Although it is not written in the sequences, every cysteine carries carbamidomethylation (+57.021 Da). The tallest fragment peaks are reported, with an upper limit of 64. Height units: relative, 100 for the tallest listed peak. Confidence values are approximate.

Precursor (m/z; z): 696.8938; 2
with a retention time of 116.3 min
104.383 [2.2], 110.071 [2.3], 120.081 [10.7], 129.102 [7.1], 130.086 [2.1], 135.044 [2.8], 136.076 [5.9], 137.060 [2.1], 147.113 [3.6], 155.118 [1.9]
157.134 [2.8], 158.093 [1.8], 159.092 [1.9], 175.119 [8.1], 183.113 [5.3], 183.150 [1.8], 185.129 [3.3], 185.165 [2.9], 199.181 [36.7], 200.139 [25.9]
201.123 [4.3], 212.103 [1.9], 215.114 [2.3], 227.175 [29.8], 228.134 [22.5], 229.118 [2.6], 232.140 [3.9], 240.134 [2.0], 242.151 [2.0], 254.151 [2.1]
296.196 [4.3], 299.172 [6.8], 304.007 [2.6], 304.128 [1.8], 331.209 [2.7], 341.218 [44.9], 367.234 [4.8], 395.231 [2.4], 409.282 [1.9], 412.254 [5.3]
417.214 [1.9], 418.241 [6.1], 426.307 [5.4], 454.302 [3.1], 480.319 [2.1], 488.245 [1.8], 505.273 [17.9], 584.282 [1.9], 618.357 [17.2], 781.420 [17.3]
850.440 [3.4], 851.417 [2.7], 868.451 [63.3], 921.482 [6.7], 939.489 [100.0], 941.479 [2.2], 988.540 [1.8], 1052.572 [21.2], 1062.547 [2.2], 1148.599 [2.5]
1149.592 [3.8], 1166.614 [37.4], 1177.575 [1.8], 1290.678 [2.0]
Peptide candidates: {"LLNIASYLSSVGR": "99%"}
PTMs: none
Monoisotopic mass: 1391.7773 Da
Explained intensity: 86%
Bonds covered: 11 of 12
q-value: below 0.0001
Source protein: Exopolyphosphatase (ppx, A0AAI8QG52)
Observed mass: 1391.773 Da
Residues the ladder does not order: none
Assignments: immonium Y = 136.076; IA-CO internal = 157.134; y1-NH3 = 158.093; y1 = 175.119; LS-H2O internal = 183.113; IA internal = 185.129; a2 = 199.181; LN-CO internal = 200.139; LS internal = 201.123; y2-NH3 = 215.114; b2 = 227.175; LN internal = 228.134; y2 = 232.140; NIA internal = 299.172; y3 = 331.209; b3 = 341.218; LNIA internal = 412.254; y4 = 418.241; a4 = 426.307; b4 = 454.302; y5-NH3 = 488.245; y5 = 505.273; y6 = 618.357; y7 = 781.420; y8-H2O = 850.440; y8-NH3 = 851.417; y8 = 868.451; y9-H2O = 921.482; y9 = 939.489; y10 = 1052.572; y11-H2O = 1148.599; y11-NH3 = 1149.592; y11 = 1166.614

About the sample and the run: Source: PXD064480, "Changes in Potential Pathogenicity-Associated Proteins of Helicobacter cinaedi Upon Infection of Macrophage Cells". The analysed material came from Helicobacter cinaedi CCUG 18818 = ATCC BAA-847. Protease used: trypsin. Instrument: Q Exactive HF.